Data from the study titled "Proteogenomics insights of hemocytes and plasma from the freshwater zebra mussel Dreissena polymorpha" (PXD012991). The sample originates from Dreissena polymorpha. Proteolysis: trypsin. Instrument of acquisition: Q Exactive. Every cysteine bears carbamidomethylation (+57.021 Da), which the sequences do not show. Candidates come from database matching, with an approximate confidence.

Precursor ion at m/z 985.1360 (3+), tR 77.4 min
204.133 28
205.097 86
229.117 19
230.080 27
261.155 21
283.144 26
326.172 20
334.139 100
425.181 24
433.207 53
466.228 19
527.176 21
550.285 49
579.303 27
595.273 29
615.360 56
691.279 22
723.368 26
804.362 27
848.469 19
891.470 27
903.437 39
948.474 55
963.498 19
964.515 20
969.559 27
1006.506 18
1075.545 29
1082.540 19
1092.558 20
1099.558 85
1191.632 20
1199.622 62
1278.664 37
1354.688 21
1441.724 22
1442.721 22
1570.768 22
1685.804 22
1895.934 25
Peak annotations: 204.133: y2, 466.228: y4, 595.273: y5, 723.368: y6, 964.515: y8, 1092.558: y9, 1191.632: y10, 1278.664: y11, 1441.724: y12, 1570.768: y13, 1685.804: y14, 1895.934: y16, 948.474: y16++, 205.097: b2, 334.139: b3, 433.207: b4, 1075.545: y9-NH3, 229.117: internal EV, 326.172: internal DPI, 527.176: internal YM[+15.9949]TD, 1442.721: y12 iso1
What it could be: {"GFEVVYM[+15.9949]TDPIDEYSVQQLKEFDGK": 0.99}
Modifications: oxidation on M7; Chemical formula: C133H197N29O45S; Mass error: +4.1 ppm; Intensity explained: 53%; From protein: Histidine kinase/HSP90-like ATPase domain-containing protein (DPMN_094843, A0A9D4L5F0); Position in protein: 505-529; Precursor neutral mass: 2952.386 Da; Residues whose order the peaks leave open: G1-F2, V5-D9, P10-I11, Q18-L19, F22-D23, G24-K25